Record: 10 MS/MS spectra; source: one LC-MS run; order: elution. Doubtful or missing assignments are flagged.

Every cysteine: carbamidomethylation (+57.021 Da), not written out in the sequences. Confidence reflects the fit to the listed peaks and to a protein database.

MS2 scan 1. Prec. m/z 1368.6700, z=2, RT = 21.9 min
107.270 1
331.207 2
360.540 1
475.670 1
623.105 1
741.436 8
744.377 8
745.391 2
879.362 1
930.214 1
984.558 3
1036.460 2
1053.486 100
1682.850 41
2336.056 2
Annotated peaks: -
Peptide candidates: unidentified

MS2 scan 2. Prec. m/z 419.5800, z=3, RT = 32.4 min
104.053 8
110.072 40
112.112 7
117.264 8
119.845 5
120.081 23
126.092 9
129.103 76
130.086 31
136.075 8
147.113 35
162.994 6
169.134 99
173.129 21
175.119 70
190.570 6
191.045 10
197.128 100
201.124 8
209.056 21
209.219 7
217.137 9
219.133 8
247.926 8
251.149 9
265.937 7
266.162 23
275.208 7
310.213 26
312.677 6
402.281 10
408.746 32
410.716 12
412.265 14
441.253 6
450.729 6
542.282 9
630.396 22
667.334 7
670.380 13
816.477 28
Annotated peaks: 104.053 [imm. M], 110.072 [imm. H], 112.112 [a1], 129.103 [y1-18], 130.086 [y1-17], 147.113 [y1], 169.134 [a2], 197.128 [b2], 251.149 [int(HI)], 266.162 [int(HK)], 275.208 [y2], 310.213 [b3], 408.746 [y7(2+)], 412.265 [y3], 441.253 [b4], 542.282 [int(PGHIH)], 670.380 [int(PGHIHK)], 816.477 [y7]
Peptide candidates:
* [+26.0157]-IGIMPGHIHKK (85%)
Taxon: Homo sapiens

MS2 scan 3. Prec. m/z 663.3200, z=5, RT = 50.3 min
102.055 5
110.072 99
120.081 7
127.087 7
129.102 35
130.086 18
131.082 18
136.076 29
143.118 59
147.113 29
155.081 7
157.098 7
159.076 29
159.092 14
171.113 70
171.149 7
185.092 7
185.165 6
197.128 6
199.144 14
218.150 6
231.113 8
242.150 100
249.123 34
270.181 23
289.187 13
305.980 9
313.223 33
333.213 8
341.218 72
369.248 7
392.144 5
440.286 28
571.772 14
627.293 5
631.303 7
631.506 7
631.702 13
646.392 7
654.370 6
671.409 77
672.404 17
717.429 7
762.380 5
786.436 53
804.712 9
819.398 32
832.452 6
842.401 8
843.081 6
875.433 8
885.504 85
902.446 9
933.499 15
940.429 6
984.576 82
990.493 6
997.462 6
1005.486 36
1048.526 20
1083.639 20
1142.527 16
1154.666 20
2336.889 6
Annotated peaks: 102.055 [imm. E], 110.072 [imm. H], 129.102 [y1-18], 130.086 [y1-17], 131.082 [a2], 136.076 [imm. Y], 147.113 [y1], 159.076 [b2], 159.092 [imm. W], 218.150 [y2], 289.187 [y3], 571.772 [y10(2+)], 631.303 [y29(5+)], 631.506 [y29(5+) 13C], 631.702 [y29(5+) 13C2], 762.380 [y7], 804.712 [y22(3+)], 819.398 [y8], 842.401 [y23(3+)], 875.433 [y24(3+)], 902.446 [y17(2+)], 990.493 [y19-18(2+)], 1005.486 [y9], 1142.527 [y10]
Peptide candidates:
* TGPSNTEVIHNYGHGGYGLTIHWGCALEAAK via the M+2 peak (55%)
* TGPSN[+0.9840]TEVIHNYGHGGYGLTIHWGCALEAAK via the M+1 peak (15%)
* TGPSNTEVIHN[+0.9840]YGHGGYGLTIHWGCALEAAK via the M+1 peak (15%)
Either deamidation, or the instrument picked a heavier isotope.
Taxon: Homo sapiens

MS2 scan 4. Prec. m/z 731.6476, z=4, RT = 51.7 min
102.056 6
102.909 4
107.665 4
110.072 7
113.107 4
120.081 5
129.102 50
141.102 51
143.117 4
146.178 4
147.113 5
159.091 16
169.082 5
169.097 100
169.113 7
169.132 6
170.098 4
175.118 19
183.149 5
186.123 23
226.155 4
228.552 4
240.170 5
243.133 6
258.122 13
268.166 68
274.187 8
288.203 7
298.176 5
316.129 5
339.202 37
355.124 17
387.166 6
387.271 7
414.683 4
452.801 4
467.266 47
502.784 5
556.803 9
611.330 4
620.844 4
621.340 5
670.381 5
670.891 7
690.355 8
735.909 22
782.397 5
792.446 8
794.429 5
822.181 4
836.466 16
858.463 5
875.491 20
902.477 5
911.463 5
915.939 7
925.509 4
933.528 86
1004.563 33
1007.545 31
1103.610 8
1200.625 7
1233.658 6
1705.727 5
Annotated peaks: 102.056 [imm. E], 110.072 [imm. H], 141.102 [a2], 159.091 [imm. W], 169.097 [b2], 175.118 [y1], 186.123 [int(GK)], 226.155 [int(KP)], 240.170 [a3], 243.133 [int(IE)], 258.122 [int(AW)], 268.166 [b3], 274.187 [y2], 298.176 [int(PLS)], 316.129 [int(WE)], 339.202 [b4], 387.166 [int(AWE)], 467.266 [y8(2+)], 502.784 [y9(2+)], 611.330 [y5], 836.466 [y7], 902.477 [y16(2+)], 933.528 [y8], 1004.563 [y9]
Peptide candidates:
* [+26.0157]-AAVAWEAGKPLSIEEIEVAPPKAHEVR (85%)
Taxon: Homo sapiens

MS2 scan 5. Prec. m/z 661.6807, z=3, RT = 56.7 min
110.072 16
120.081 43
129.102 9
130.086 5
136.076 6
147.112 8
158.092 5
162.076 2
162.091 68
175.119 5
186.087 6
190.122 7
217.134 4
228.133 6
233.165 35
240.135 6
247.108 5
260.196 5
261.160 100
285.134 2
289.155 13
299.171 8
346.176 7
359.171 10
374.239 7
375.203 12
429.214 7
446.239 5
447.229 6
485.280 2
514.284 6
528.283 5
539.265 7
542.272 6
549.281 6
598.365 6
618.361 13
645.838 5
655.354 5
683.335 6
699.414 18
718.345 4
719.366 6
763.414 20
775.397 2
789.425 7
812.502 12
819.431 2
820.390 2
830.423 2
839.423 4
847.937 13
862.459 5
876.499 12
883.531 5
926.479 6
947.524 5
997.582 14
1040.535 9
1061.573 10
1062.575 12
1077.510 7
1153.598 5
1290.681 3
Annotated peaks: 110.072 [imm. H], 120.081 [imm. F], 129.102 [y1-18], 130.086 [y1-17], 136.076 [imm. Y], 147.112 [y1], 228.133 [int(IN)], 260.196 [y2], 261.160 [y4(2+)], 285.134 [int(FH)], 289.155 [b2], 346.176 [b3], 359.171 [int(NPF)], 374.239 [y3], 375.203 [int(FNL)], 429.214 [b4-18], 447.229 [b4], 528.283 [b5-18], 618.361 [y5], 645.838 [y11(2+)], 683.335 [b12(2+)], 719.366 [y12(2+)], 789.425 [y7], 819.431 [y14(2+)], 830.423 [b7], 839.423 [y15-17(2+)], 847.937 [y15(2+)], 926.479 [y8], 1040.535 [y9], 1153.598 [y10], 1290.681 [y11]
Peptide candidates:
* [+26.0157]-VYGTVFHINHGNPFNLK (85%)
Taxon: Homo sapiens

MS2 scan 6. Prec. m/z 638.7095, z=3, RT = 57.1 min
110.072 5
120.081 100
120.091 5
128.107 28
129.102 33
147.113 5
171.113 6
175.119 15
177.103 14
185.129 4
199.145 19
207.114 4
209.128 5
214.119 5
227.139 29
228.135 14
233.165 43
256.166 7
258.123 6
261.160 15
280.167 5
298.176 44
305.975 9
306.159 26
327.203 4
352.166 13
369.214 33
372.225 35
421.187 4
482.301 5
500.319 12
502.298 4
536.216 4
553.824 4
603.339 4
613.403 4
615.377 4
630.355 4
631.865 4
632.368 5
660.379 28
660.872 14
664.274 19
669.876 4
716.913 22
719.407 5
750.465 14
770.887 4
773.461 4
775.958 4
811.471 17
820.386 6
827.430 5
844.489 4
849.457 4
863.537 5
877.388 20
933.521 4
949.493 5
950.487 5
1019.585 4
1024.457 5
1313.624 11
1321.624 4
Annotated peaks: 110.072 [imm. H], 128.107 [a1], 129.102 [y1-18], 147.113 [y1], 171.113 [int(LG)], 185.129 [int(AI)], 199.145 [a2], 209.128 [b2-18], 214.119 [int(AAA)], 227.139 [b2], 228.135 [int(LGG)], 256.166 [int(AAI)], 280.167 [b3-18], 298.176 [b3], 327.203 [int(AAAI)], 369.214 [b4], 372.225 [y4], 482.301 [b5], 500.319 [y5], 553.824 [y10(2+)], 613.403 [y6], 631.865 [y12(2+)], 632.368 [y12(2+) 13C], 660.379 [y13(2+)], 716.913 [y14(2+)], 750.465 [y7], 773.461 [y15(2+)], 811.471 [b16-18(2+)], 844.489 [y17(2+)], 863.537 [y8]
Peptide candidates:
* [+42.0106]-LAAAILGGVDQIHIKPGAK (80%)

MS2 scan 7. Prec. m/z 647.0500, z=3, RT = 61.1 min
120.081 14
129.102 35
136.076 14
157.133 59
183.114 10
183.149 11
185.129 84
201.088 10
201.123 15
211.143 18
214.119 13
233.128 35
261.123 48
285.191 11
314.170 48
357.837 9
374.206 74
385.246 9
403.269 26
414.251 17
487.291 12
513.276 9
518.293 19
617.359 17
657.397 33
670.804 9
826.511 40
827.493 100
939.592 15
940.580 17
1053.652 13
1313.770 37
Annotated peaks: 129.102 [y1-18], 136.076 [imm. Y], 157.133 [a2], 183.149 [int(LP-28)], 185.129 [b2], 201.088 [int(AE)], 211.143 [int(LP)], 214.119 [int(VGG)], 233.128 [int(PY-28)], 261.123 [int(PY)], 314.170 [b3], 374.206 [int(PYL)], 403.269 [y3], 414.251 [y7(2+)], 487.291 [int(PYLL)], 518.293 [y4], 617.359 [y5], 657.397 [y11(2+)], 827.493 [y7], 940.580 [y8], 1053.652 [y9], 1313.770 [y11]
Peptide candidates:
* IAEVGGVPYLLPLVN[+0.9840]QKK (95%)
Elemental formula: C91H151N21O25
Taxon: Homo sapiens

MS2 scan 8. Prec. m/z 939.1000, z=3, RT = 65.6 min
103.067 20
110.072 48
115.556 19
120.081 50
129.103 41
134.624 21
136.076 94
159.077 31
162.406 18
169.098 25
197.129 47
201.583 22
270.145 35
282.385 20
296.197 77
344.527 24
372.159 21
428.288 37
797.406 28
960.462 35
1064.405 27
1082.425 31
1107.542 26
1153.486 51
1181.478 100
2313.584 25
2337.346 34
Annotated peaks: 129.103 [y1-18], 136.076 [imm. Y], 270.145 [int(PAT)], 797.406 [y6], 960.462 [y7], 1064.405 [b9-18], 1082.425 [b9], 1181.478 [b10]
Peptide candidates:
* EMYRNEDGSVPATYQIYYMIGWK via the M+1 peak (50%)
* EMYRNEDGSVPATYQ[+0.9840]IYYMIGWK (5%)
Either deamidation, or the instrument picked a heavier isotope.

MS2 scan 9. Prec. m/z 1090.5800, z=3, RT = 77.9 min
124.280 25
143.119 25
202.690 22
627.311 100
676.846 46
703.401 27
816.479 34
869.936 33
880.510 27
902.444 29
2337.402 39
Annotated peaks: 627.311 [b11(2+)], 676.846 [b12(2+)], 703.401 [y7], 816.479 [y8], 869.936 [b16(2+)]
Peptide candidates:
* RFPQHTIMAGNVVTGEMVEELILSGADIIK via the M+1 peak (60%)

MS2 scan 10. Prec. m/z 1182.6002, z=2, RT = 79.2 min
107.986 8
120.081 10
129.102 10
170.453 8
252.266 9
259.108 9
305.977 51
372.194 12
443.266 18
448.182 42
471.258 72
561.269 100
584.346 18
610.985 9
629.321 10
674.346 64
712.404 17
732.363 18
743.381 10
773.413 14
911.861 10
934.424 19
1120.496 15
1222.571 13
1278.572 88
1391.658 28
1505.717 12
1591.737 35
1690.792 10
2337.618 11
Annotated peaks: 120.081 [imm. F], 259.108 [b2-18], 448.182 [b4], 561.269 [b5], 674.346 [b6], 732.363 [y8], 773.413 [b7], 934.424 [y10], 1120.496 [y11], 1278.572 [y13], 1391.658 [y14]
Peptide candidates:
* [+42.0106]-FSGNLLVSLLGTWSDTSSGGPAR (40%)

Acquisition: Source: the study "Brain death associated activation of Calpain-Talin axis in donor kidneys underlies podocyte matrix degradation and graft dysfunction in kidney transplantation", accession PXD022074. The sample comes from Homo sapiens. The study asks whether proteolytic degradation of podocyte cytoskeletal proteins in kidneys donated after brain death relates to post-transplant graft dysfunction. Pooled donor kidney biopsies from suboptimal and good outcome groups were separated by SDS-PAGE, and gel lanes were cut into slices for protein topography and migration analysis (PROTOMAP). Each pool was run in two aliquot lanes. Conditions of this sample: run type: fraction series; material: kidney cortex biopsy, pooled; fraction: gel slice 16. Peptides were produced with trypsin as the protease. The instrument was Q Exactive HF.